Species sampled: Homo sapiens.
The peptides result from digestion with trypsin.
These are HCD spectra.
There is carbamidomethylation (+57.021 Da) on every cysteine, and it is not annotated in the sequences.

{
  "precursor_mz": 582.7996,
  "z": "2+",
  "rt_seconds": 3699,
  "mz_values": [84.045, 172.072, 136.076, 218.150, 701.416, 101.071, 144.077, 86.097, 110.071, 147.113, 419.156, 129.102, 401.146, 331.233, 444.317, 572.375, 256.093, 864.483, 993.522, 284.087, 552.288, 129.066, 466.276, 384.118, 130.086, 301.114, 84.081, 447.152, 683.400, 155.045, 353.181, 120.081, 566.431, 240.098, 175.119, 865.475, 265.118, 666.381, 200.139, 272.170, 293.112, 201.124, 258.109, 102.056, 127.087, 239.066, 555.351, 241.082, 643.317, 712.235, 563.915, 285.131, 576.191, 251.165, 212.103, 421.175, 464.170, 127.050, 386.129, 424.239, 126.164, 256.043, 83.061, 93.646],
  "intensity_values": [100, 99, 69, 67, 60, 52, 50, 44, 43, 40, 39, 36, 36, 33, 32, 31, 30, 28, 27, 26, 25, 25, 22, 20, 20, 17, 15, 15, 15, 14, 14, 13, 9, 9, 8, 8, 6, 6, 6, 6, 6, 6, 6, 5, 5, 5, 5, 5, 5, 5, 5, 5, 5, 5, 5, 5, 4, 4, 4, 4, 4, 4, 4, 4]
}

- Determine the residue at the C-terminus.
  Lysine (K)

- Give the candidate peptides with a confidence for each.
  [+43.0058]-QEYEQLIAK (very high)

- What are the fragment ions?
  y1 = 147.113 | y2 = 218.150 | y3 = 331.233 | y4 = 444.317 | y5 = 572.375 | y6 = 701.416 | y7 = 864.483 | y8 = 993.522 | b1 = 172.072 | b2 = 301.114 | b3 = 464.170 | y1-18 = 129.102 | y1-17 = 130.086 | y2-18 = 200.139 | y2-17 = 201.124 | y5-17 = 555.351 | y6-18 = 683.400 | b2-17 = 284.087 | b3-17 = 447.152 | b4-17 = 576.191 | a1 = 144.077 | internal EQ-18 = 240.098 | internal EQ = 258.109 | internal EY-28 = 265.118 | internal EY = 293.112 | E-18 immonium = 84.045 | K-17 immonium = 84.081 | L/I immonium = 86.097 | Q immonium = 101.071 | E immonium = 102.056 | Y immonium = 136.076

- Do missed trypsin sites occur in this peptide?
  Zero missed sites.